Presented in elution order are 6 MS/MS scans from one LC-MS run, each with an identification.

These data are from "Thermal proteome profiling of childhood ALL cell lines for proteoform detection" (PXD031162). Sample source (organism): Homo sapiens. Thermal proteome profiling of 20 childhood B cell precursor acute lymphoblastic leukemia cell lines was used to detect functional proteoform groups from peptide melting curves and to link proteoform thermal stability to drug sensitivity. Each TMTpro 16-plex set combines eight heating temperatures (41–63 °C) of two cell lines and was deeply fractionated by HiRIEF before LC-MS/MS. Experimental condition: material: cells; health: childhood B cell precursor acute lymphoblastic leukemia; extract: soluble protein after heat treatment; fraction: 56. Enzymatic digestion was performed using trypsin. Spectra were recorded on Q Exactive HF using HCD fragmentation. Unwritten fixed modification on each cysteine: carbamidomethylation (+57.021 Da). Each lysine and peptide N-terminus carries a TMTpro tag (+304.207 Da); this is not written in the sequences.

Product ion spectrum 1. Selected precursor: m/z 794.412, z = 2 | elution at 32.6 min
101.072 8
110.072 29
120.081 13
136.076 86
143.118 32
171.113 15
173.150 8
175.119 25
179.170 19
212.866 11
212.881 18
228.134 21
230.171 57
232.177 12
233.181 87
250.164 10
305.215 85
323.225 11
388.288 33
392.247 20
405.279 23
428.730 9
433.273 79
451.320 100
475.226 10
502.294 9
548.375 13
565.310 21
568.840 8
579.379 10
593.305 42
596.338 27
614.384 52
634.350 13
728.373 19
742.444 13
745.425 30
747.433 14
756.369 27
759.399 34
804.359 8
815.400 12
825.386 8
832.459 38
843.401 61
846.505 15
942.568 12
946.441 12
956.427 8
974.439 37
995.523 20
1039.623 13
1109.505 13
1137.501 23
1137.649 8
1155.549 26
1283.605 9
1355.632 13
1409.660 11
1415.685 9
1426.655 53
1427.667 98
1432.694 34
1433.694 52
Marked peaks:
  101.072 Imm-Q
  136.076 Imm-Y
  305.215 intact tag
  405.279 a1
  433.273 b1
  451.320 y1
  565.310 a2
  593.305 b2
  614.384 y2
  728.373 a3
  745.425 y3
  756.369 b3
  815.400 a4
  825.386 b4-H2O
  832.459 y4
  843.401 b4
  946.441 a5
  956.427 b5-H2O
  974.439 b5
  995.523 y5
  1109.505 a6
  1137.501 b6
  1155.549 y6
Top hit: QCYSMYK
Confidence: very strong
Elemental formula: C58[13C]14H112N12[15N]4O19S2; Neutral mass: 1586.809 Da

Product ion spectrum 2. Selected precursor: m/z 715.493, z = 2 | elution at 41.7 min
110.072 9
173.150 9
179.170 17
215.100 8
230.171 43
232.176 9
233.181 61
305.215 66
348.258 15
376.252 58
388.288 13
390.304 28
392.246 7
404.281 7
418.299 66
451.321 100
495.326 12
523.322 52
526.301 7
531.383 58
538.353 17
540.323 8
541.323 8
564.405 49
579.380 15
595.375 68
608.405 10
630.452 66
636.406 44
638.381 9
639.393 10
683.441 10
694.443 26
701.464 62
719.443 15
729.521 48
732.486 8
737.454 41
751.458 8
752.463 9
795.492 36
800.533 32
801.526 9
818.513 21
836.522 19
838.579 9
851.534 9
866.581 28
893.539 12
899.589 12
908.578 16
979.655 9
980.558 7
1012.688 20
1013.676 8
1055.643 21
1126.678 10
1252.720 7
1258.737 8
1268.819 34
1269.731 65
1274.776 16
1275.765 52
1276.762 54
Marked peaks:
  110.072 Imm-H
  305.215 intact tag
  390.304 a1
  418.299 b1
  451.321 y1
  531.383 b2
  564.405 y2
  630.452 b3
  701.464 y3
  729.521 b4
  800.533 y4
  866.581 b5
  979.655 b6
  1012.688 y6
Top hit: ILVVHLK
Confidence: very strong
Elemental formula: C56[13C]14H122N12[15N]4O14; Neutral mass: 1428.971 Da

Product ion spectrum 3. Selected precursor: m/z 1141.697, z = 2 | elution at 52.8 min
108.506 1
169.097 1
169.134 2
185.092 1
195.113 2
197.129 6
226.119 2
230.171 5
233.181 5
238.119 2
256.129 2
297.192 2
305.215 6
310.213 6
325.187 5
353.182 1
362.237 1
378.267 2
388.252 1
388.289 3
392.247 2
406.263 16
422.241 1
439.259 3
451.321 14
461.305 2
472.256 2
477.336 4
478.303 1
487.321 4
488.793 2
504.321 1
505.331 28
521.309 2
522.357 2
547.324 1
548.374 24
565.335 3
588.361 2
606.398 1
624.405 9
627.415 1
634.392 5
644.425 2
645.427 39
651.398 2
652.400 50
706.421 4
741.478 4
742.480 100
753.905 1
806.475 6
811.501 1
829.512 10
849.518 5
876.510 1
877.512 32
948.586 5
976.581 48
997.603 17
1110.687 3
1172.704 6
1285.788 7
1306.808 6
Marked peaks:
  169.097 int(PA)
  169.134 int(VP-CO)
  185.092 int(SP)
  195.113 int(PP)
  197.129 int(VP)
  226.119 int(PGA)
  238.119 int(PAS-H2O)
  256.129 int(PAS)
  305.215 intact tag
  310.213 int(PVL)
  325.187 int(PGAV)
  353.182 int(PASP)
  378.267 a1
  406.263 b1
  422.241 int(PGAVP)
  451.321 y1
  477.336 a2
  478.303 int(PVLPA)
  487.321 b2-H2O
  505.331 b2
  521.309 int(PGAVPV)
  548.374 y2
  565.335 int(PVLPAS)
  624.405 a3
  627.415 y3-H2O
  634.392 b3-H2O
  645.427 y3
  652.400 b3
  742.480 y4
  806.475 b5
  811.501 y5-H2O
  829.512 y5
  849.518 a6
  877.512 b6
  948.586 a7
  976.581 b7
  997.603 y7
  1110.687 y8
  1172.704 b9
  1285.788 b10
  1306.808 y10
Top hit: TVFPGAVPVLPASPPPK
Confidence: very strong
Elemental formula: C97[13C]14H178N20[15N]4O26; Neutral mass: 2281.379 Da

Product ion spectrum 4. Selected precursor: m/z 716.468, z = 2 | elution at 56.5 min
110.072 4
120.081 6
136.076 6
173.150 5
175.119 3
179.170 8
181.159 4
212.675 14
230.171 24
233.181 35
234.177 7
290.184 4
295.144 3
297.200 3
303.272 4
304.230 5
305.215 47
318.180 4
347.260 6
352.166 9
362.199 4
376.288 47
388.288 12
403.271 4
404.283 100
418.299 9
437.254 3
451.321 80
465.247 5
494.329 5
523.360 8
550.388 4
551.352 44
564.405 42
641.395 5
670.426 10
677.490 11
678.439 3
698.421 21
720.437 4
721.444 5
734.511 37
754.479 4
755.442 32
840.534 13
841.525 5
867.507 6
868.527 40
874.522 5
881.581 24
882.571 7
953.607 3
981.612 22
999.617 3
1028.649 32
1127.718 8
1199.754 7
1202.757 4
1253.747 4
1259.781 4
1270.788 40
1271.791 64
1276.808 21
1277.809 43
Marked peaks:
  120.081 Imm-F
  295.144 int(FF)
  305.215 intact tag
  318.180 int(FGL)
  352.166 int(FFG)
  376.288 a1
  404.283 b1
  451.321 y1
  465.247 int(FFGL)
  523.360 a2
  551.352 b2
  564.405 y2
  670.426 a3
  677.490 y3
  698.421 b3
  734.511 y4
  755.442 b4
  840.534 a5
  868.527 b5
  881.581 y5
  981.612 b6
  1028.649 y6
Top hit: VFFGLLK
Confidence: very strong
Elemental formula: C59[13C]14H116N10[15N]4O14; Neutral mass: 1430.921 Da

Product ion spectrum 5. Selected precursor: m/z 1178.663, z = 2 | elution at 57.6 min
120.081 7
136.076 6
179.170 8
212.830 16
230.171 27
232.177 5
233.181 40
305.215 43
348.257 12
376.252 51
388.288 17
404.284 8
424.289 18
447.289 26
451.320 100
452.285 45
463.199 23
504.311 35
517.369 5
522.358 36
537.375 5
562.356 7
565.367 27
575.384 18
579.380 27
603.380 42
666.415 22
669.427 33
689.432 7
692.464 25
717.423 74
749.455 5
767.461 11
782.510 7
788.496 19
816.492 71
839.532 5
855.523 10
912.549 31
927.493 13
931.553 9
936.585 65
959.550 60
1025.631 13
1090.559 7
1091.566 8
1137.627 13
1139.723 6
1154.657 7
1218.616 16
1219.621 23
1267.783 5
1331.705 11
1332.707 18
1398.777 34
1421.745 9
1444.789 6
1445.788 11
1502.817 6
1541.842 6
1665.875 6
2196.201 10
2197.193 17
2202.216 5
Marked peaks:
  120.081 Imm-F
  136.076 Imm-Y
  305.215 intact tag
  424.289 a1
  451.320 y1
  452.285 b1
  537.375 a2
  562.356 y2-NH3
  565.367 b2
  579.380 y2
  666.415 b3
  692.464 y3
  749.455 b4-H2O
  767.461 b4
  855.523 y4
  912.549 y5
  927.493 b5
  1025.631 y6
  1090.559 b6
  1091.566 b6 iso1
  1218.616 b7
  1219.621 b7 iso1
  1331.705 b8
  1332.707 b8 iso1
  1444.789 b9
Top hit: FLTTCYQLLGYLQK
Confidence: very strong
Elemental formula: C98[13C]14H176N20[15N]4O28S; Neutral mass: 2355.311 Da

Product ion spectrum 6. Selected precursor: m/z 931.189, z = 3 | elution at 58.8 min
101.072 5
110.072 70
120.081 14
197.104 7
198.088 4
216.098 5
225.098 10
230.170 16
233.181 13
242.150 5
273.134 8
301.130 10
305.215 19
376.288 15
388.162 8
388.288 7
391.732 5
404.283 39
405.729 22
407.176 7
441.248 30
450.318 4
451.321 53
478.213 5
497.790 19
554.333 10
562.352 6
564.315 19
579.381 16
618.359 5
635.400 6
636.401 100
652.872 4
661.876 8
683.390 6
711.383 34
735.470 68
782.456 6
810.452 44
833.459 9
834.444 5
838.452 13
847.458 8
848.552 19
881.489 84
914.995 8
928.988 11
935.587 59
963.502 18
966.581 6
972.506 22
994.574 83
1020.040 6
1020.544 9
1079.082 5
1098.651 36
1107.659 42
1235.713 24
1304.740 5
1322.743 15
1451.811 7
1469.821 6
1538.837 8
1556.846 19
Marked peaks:
  101.072 Imm-Q
  110.072 Imm-H
  120.081 Imm-F
  197.104 int(SH-CO)
  198.088 int(QS-H2O)
  216.098 int(QS)
  225.098 int(SH)
  242.150 int(IQ)
  273.134 int(HY-CO)
  301.130 int(HY)
  305.215 intact tag
  376.288 a1
  388.162 int(SHY)
  404.283 b1
  407.176 int(CFV)
  451.321 y1
  478.213 int(CFVA)
  562.352 y2-NH3
  564.315 b2
  579.381 y2
  618.359 y8^2+
  636.401 y3
  652.872 y9-H2O^2+
  661.876 y9^2+
  683.390 a3
  711.383 b3
  735.470 y4
  782.456 a4
  810.452 b4
  834.444 y12-NH3^2+
  838.452 b12-H2O^2+
  847.458 b12^2+
  848.552 y5
  881.489 b5
  928.988 b13^2+
  935.587 y6
  963.502 b14-H2O^2+
  966.581 a6
  972.506 b14^2+
  994.574 b6
  1020.040 b15-H2O^2+
  1020.544 b15-NH3^2+
  1098.651 y7
  1107.659 b7
  1235.713 b8
  1304.740 b9-H2O
  1322.743 b9
  1451.811 b10-H2O
  1469.821 b10
  1538.837 b11-H2O
  1556.846 b11
Top hit: VCFVALIQSFSHYSIVGQK
Confidence: very strong
Elemental formula: C117[13C]14H205N27[15N]4O33S; Neutral mass: 2790.545 Da